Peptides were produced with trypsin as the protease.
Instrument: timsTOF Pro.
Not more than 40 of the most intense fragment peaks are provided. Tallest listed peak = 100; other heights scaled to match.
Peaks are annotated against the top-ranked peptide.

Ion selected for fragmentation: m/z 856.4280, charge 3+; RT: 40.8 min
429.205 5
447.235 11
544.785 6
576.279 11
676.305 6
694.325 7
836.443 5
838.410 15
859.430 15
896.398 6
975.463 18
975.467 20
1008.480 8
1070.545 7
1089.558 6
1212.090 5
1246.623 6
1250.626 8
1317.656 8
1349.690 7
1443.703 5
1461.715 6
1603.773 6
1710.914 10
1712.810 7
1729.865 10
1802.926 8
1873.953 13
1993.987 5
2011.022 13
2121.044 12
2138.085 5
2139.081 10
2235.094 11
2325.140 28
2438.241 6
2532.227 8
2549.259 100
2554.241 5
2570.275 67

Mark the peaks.
- 447.24: y3 +NWK
- 576.28: y4 +E
- 838.41: y6 +YV
- 975.47: y7 +H
- 544.79: y8++ +L
- 1246.62: y10 +SA
- 1317.66: y11 +A
- 836.44: y14++ +ILQ
- 1802.93: y15 +M
- 1873.95: y16 +A
- 2011.02: y17 +H
- 2139.08: y18 +Q
- 2325.14: y20 +GE
- 2438.24: y21 +I
- 429.21: b4
- 694.33: b6 +QH
- 896.40: b8 +AM
- 1250.63: b11 +ILQ
- 1729.87: b16
- 2121.04: b19 +YVE
- 2235.09: b20 +N
- 1070.55: y8-H2O
- 1993.99: y17-NH3
- 676.31: b6-H2O
- 1461.72: b14-H2O

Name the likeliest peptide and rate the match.
EIGEQHAMILQASALHYVENWK
Chance of being right: 99%
Next best: none

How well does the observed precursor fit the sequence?
The deviation from the calculated m/z of 856.4286 is -0.7 ppm.

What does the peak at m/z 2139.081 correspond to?
It is y18 at m/z 2139.081: the last 18 residues (QHAMILQASALHYVENWK), charge 1+.

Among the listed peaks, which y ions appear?
y3, y4, y6, y7, y8, y10, y11, y14, y15, y16, y17, y18, y20 and y21.

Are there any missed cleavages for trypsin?
It has none.